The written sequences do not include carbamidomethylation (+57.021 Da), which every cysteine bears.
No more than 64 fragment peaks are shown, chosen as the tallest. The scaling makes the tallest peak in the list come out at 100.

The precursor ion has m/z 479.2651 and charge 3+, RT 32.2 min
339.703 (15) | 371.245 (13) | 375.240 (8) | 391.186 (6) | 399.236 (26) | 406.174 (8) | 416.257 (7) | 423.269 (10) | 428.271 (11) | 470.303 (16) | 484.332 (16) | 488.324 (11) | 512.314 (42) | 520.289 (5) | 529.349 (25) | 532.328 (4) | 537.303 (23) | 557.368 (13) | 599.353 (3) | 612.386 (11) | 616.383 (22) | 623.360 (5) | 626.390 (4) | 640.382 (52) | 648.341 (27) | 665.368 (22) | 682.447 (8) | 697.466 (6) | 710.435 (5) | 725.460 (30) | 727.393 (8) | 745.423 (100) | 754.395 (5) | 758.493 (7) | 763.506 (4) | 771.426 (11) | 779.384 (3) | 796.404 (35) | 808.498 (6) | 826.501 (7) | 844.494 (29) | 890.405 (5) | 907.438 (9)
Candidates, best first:
- LREIQMQNYLK, 99%
Modifications: none; Molecular formula: C63H106N18O18S; Error: +5.7 ppm; Share of listed intensity explained: 44%; Bond coverage: 6 of 10; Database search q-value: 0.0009; From protein: Protein MET1, chloroplastic (MET1, Q94BS2); Protein's organism: Arabidopsis thaliana; Measured neutral mass: 1434.773 Da; Residues whose order the peaks leave open: L1-E3, Y9-K11
Fragment matches: 423.269 y3+ +YLK; 537.303 y4+ +N; 665.368 y5+ +Q; 796.404 y6+ +M; 399.236 b3+ +LRE; 512.314 b4+ +I; 640.382 b5+ +Q; 771.426 b6+ +M; 648.341 y5-NH3+; 779.384 y6-NH3+; 907.438 y7-NH3+; 623.360 b5-NH3+; 754.395 b6-NH3+; 371.245 a3+; 612.386 a5+; 406.174 internal QNY

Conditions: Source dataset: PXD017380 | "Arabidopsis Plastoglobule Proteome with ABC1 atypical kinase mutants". Taxon: Arabidopsis thaliana. Recorded for this sample: strain: Col-0; time: 2.5 weeks growth; medium: soil, 16 hour photoperiod. The sample was digested using trypsin. Instrument used: Q Exactive.